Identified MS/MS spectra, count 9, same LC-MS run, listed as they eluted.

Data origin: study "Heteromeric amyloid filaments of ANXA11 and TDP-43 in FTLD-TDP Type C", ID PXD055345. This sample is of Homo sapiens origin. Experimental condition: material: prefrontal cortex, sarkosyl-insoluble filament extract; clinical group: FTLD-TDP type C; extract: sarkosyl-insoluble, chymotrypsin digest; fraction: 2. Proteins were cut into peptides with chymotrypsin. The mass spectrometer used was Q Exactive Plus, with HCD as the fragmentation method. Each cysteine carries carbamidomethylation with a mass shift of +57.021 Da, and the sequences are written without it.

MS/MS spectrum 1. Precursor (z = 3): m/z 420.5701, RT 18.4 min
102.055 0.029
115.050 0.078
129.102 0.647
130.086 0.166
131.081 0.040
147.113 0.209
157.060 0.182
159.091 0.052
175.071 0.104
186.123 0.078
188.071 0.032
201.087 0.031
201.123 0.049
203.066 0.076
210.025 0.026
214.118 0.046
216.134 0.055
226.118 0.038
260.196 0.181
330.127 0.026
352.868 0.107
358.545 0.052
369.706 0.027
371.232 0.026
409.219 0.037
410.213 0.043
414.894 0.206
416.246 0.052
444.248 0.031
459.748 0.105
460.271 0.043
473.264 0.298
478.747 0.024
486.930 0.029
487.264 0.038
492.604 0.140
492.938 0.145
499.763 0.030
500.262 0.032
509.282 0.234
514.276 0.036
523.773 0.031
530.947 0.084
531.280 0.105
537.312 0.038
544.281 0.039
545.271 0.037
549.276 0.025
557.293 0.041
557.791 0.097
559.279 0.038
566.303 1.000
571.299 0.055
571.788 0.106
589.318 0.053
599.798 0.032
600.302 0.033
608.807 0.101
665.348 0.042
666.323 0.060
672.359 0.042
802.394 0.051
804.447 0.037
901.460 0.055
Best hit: KNVVGARRSSW
Confidence: 90%
Ions assigned: 159.091 immonium W | 226.118 b2-NH3 | 410.213 y7++ | 414.894 parent-NH3+++ | 459.748 y8++ | 509.282 y9++ | 557.293 y10-H2O++ | 557.791 y10-NH3++ | 566.303 y10++ | 802.394 y7-NH3 | 901.460 y8-NH3

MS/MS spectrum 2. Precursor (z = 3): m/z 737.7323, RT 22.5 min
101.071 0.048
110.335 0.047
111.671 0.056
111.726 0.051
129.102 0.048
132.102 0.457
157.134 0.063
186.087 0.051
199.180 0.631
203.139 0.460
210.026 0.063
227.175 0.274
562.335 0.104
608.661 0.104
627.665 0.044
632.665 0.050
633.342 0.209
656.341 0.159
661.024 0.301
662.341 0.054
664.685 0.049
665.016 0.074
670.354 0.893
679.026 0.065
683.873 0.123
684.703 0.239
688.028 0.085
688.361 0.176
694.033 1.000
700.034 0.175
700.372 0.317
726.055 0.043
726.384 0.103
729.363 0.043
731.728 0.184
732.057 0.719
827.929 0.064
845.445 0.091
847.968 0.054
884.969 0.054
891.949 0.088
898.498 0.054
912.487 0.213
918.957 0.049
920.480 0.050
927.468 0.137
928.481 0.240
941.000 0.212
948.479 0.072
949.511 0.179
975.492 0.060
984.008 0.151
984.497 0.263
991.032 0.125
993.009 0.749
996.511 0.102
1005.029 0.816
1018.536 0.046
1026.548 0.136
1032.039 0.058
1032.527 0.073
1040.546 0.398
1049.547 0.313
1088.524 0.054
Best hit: ILESNRKGPKQDRTAEGQAL
Confidence: 99%
Ions assigned: 101.071 immonium Q | 132.102 y1 | 186.087 internal GQ | 199.180 a2 | 203.139 y2 | 227.175 b2 | 562.335 b10++ | 662.341 y18+++ | 683.873 b12++ | 700.034 y19+++ | 700.372 y19+++ isotope | 726.384 internal PKQDRT | 731.728 parent-H2O+++ | 732.057 parent-NH3+++ | 845.445 y8 | 847.968 b15++ | 884.969 y16++ | 898.498 b8 | 912.487 b16++ | 928.481 y17++ | 941.000 b17++ | 984.008 y18-H2O++ | 984.497 y18-NH3++ | 993.009 y18++ | 996.511 b18-NH3++ | 1005.029 b18++ | 1032.039 b19-NH3++ | 1040.546 b19++ | 1049.547 y19++ | 1088.524 y10

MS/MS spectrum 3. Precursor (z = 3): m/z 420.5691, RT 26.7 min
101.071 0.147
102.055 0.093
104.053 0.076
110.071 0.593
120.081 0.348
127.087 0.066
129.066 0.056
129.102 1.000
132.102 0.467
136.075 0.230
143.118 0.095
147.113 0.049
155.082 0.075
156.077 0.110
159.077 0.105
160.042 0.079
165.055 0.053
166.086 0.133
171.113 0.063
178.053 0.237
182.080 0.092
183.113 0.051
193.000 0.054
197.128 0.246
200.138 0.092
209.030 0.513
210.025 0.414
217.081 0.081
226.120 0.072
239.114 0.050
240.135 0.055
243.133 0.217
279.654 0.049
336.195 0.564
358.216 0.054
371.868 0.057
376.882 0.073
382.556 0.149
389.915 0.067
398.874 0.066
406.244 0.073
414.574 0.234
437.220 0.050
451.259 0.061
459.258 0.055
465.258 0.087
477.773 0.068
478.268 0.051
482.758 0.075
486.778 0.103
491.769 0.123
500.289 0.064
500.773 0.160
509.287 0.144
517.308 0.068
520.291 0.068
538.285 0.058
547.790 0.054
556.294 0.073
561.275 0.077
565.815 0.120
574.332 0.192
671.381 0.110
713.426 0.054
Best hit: KATGKNLSEAQL
Confidence: 99%
Ions assigned: 101.071 immonium Q | 102.055 immonium E | 132.102 y1 | 183.113 b2-NH3 | 200.138 b2 | 243.133 y2-NH3 | 358.216 b4 | 414.574 parent-H2O+++ | 465.258 b9++ | 491.769 b10-H2O++ | 500.773 b10++ | 556.294 b11-NH3++ | 713.426 b7

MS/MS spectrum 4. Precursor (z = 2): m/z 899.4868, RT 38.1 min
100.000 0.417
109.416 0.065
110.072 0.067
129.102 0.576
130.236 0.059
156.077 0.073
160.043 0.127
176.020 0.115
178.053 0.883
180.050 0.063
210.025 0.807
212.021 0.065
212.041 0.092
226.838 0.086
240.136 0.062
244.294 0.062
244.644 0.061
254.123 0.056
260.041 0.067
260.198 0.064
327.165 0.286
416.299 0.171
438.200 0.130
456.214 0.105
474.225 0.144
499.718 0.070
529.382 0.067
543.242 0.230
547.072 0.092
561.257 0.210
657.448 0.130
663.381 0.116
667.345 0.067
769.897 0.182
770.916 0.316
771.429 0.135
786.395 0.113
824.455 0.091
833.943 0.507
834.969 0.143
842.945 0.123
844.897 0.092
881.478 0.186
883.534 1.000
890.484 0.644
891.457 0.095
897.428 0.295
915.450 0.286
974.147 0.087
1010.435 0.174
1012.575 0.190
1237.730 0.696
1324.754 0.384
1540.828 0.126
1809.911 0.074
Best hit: (ac)-SKSESPKEPEQLRKL
Confidence: 99%
Ions assigned: 240.136 b2-H2O | 260.198 y2 | 327.165 b3-H2O | 416.299 y3 | 456.214 b4-H2O | 474.225 b4 | 529.382 y4 | 543.242 b5-H2O | 561.257 b5 | 657.448 y5 | 769.897 b13++ | 770.916 y13++ | 786.395 b7 | 833.943 b14++ | 834.969 y14++ | 883.534 y7 | 890.484 parent-H2O++ | 897.428 b8-H2O | 915.450 b8 | 1012.575 y8 | 1237.730 y10 | 1324.754 y11 | 1540.828 y13

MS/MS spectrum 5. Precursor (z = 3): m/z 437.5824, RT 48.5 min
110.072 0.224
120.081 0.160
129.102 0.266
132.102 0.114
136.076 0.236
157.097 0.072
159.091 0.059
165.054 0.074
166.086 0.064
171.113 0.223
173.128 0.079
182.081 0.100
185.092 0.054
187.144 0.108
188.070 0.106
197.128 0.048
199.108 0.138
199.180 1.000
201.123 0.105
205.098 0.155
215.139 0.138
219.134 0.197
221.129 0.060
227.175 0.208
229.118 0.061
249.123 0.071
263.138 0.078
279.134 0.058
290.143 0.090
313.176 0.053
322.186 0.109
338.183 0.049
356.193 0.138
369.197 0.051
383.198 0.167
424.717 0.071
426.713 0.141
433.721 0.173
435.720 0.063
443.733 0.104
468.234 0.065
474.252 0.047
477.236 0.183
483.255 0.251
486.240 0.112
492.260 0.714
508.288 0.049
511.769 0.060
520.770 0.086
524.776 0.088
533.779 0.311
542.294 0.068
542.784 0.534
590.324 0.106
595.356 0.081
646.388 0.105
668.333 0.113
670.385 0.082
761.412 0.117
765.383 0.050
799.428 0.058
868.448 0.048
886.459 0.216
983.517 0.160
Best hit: LITPSEKSVHSL
Confidence: 99%
Ions assigned: 110.072 immonium H | 132.102 y1 | 157.097 internal PS-CO | 171.113 internal TP-CO | 185.092 internal PS | 187.144 internal IT-CO | 197.128 internal IT-H2O | 199.108 internal TP | 199.180 a2 | 201.123 y2-H2O | 215.139 internal IT | 219.134 y2 | 227.175 b2 | 338.183 y3-H2O | 356.193 y3 | 443.733 y8++ | 483.255 y9-H2O++ | 492.260 y9++ | 533.779 y10-H2O++ | 542.294 y5 | 542.784 y10++ | 590.324 b11++ | 670.385 y6 | 799.428 y7 | 868.448 y8-H2O | 886.459 y8 | 983.517 y9

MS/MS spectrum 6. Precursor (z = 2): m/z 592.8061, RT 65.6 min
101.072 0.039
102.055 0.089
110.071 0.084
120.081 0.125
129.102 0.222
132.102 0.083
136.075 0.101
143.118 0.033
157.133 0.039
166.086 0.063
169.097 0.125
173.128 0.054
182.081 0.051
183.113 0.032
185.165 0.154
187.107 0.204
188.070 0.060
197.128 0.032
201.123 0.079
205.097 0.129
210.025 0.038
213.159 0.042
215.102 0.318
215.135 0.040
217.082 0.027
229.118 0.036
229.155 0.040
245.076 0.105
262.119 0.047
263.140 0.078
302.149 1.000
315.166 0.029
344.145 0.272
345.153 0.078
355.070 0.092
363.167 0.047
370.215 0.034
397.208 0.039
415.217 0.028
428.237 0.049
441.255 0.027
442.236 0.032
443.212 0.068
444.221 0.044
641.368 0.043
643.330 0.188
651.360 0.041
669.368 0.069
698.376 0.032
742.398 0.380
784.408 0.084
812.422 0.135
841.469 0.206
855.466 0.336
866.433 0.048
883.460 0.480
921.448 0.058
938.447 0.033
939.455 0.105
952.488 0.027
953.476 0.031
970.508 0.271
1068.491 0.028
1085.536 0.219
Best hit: VDEVVRNAPW
Confidence: 99%
Ions assigned: 102.055 immonium E | 169.097 internal AP | 187.107 a2 | 201.123 internal EV-CO | 205.097 y1 | 215.102 b2 | 217.082 internal DE-CO | 229.118 internal EV | 245.076 internal DE | 302.149 y2 | 344.145 b3 | 415.217 a4 | 441.255 internal VRNA | 442.236 b8++ | 443.212 b4 | 643.330 y5 | 698.376 b6 | 742.398 y6 | 812.422 b7 | 841.469 y7 | 855.466 a8 | 866.433 b8-NH3 | 883.460 b8 | 953.476 y8-NH3 | 970.508 y8 | 1085.536 y9

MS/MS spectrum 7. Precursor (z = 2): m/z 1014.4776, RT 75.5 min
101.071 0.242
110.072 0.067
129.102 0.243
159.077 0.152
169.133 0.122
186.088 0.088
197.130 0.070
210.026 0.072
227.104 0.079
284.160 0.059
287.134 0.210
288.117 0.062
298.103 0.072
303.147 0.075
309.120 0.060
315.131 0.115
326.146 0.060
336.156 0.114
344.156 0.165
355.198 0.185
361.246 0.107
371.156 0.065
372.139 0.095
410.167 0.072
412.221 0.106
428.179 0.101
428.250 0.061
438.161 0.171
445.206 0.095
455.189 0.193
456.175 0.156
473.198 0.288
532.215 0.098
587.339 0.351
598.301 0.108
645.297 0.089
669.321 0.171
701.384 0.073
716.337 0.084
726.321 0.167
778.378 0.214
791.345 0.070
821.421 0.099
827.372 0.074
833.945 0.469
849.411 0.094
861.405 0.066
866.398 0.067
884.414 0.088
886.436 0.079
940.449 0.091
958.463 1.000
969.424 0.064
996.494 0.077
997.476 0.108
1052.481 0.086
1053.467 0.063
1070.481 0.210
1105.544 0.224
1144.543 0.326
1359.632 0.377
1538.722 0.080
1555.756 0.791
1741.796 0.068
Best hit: TGQGEPVSQWPCNPEKTL
Confidence: 99%
Ions assigned: 101.071 immonium Q | 159.077 b2 | 169.133 internal PV-CO | 186.088 internal GQ | 197.130 internal PV | 227.104 internal EP | 284.160 internal PVS | 287.134 b3 | 315.131 internal QGE | 326.146 b4-H2O | 344.156 b4 | 355.198 internal PEK | 361.246 y3 | 412.221 internal PVSQ | 445.206 a5 | 455.189 b5-H2O | 456.175 b5-NH3 | 473.198 b5 | 587.339 y5 | 598.301 internal PVSQW | 669.321 b7 | 701.384 y6 | 726.321 internal PCNPEK | 778.378 y13++ | 861.405 y7 | 866.398 b9-H2O | 884.414 b9 | 940.449 y8-H2O | 958.463 y8 | 1052.481 b10-H2O | 1053.467 b10-NH3 | 1070.481 b10 | 1144.543 y9 | 1359.632 y11 | 1538.722 y13-NH3 | 1555.756 y13 | 1741.796 y15

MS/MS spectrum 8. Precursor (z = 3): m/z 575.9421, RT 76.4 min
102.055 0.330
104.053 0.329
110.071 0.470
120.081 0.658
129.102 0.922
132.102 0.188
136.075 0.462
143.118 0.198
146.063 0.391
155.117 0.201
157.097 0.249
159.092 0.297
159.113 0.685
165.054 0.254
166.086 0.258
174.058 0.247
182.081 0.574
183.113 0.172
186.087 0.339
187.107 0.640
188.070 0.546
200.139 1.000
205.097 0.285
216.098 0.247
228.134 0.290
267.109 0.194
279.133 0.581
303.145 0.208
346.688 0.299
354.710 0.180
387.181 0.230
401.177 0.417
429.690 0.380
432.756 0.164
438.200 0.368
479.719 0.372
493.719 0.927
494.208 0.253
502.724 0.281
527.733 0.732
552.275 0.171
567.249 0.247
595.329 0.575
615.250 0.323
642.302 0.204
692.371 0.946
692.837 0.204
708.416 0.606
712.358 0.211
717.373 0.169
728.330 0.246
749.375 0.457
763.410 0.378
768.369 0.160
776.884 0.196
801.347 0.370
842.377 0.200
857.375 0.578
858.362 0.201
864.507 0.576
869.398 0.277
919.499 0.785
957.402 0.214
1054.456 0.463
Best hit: (ac)-MENQLAKSTEERTF
Confidence: 90%
Ions assigned: 102.055 immonium E | 104.053 immonium M | 120.081 immonium F | 146.063 a1 | 166.086 y1 | 174.058 b1 | 552.275 y4 | 712.358 y12++ | 768.369 y13-NH3++ | 776.884 y13++ | 869.398 y7

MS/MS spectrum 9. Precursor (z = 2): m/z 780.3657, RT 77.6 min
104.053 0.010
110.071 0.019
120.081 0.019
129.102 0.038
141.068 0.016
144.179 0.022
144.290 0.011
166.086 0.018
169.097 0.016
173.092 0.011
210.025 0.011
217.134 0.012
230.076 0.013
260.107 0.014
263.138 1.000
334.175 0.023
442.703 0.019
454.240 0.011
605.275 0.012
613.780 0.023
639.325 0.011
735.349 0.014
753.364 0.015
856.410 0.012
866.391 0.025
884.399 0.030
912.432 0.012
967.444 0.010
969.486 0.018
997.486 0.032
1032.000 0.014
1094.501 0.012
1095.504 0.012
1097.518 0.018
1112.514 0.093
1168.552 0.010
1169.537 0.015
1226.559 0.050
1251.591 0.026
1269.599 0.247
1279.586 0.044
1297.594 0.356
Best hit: EAPRGQNMLDGGAPF
Confidence: 99%
Ions assigned: 104.053 immonium M | 120.081 immonium F | 166.086 y1 | 169.097 internal AP | 173.092 a2 | 230.076 internal DGG | 263.138 y2 | 334.175 y3 | 442.703 b8++ | 454.240 b4 | 605.275 b12-NH3++ | 613.780 b12++ | 639.325 b6 | 735.349 b7-H2O | 753.364 b7 | 856.410 a8 | 866.391 b8-H2O | 884.399 b8 | 969.486 a9 | 997.486 b9 | 1094.501 b10-H2O | 1095.504 b10-H2O isotope | 1112.514 b10 | 1169.537 b11 | 1226.559 b12 | 1269.599 a13 | 1279.586 b13-H2O | 1297.594 b13